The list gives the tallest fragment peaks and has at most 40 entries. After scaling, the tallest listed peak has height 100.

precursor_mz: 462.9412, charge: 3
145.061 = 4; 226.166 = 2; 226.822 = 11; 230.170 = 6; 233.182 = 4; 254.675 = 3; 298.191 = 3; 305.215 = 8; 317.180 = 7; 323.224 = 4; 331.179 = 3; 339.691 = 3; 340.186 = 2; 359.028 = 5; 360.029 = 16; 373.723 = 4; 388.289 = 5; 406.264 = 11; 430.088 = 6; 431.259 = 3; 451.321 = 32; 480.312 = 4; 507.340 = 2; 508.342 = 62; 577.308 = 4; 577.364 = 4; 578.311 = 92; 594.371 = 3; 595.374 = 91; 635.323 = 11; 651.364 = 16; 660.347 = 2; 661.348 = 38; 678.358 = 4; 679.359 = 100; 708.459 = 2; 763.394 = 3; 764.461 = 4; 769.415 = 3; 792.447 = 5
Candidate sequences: {"[TMTpro]-TGDTISGK[TMTpro]": 0.98}
Explained intensity: 80% | Cleavages seen: 6 of 7
Fragment ions:
internal SG 145.061
y1++ 226.166
y2++ 254.675
y3++ 298.191
cleaved tag 305.215
b1 406.264
y1 451.321
y2 508.342
y3-H2O 577.364
b3 578.311
y3 595.374
a4 651.364
b4-H2O 661.348
b4 679.359
y4 708.459
b5 792.447

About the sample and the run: The protein sample was treated with trypsin for digestion. The instrument in this experiment was Orbitrap Fusion Lumos.